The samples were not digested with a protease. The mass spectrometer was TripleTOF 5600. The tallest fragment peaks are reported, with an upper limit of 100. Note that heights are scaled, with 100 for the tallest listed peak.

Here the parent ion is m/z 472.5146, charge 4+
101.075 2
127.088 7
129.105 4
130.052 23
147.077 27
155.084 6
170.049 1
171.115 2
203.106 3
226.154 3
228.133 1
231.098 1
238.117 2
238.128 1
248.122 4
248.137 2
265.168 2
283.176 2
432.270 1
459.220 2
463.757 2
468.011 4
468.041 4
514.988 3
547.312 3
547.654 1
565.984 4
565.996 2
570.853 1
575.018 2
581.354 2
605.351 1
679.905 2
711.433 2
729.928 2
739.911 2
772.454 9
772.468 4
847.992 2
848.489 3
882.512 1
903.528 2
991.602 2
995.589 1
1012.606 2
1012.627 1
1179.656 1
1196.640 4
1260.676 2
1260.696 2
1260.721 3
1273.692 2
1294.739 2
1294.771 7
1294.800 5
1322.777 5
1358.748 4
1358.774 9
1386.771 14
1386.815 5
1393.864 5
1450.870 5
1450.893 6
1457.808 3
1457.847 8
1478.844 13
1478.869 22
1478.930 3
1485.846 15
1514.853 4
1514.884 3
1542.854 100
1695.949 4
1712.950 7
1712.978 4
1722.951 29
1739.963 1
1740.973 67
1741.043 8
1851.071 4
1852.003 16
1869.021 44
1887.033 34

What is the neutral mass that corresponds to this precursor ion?
The neutral mass is 1886.029 Da, from (m/z − 1.00728) × 4.

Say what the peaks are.
147.077 y1 +Q; 248.122 y2 +T; 155.084 b2 +GP; 283.176 b3 +K; 1273.692 b11; 1386.771 b12 +L; 1485.846 b13 +V; 1542.854 b14 +G; 547.312 b15^3 +P; 1740.973 b16 +T; 130.052 y1-17; 231.098 y2-17; 265.168 b3-18; 1322.777 b12-64; 1478.869 b14-64; 1722.951 b16-18; 127.088 a2; 1358.774 a12; 1457.847 a13; 1712.978 a16; 468.011 prec-18^4; 1887.033 prec; 226.154 int. PK

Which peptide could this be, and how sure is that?
GPKPLFRRM[Oxidation]SSLVGPTQ [almost certain]

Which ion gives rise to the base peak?
The ion b14 accounts for m/z 1542.854: the first 14 residues (GPKPLFRRMSSLVG), charge 1+.

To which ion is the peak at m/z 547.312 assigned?
The peak at m/z 547.312 is assigned to b15^3, which represents the first 15 residues (GPKPLFRRMSSLVGP), charge 3+.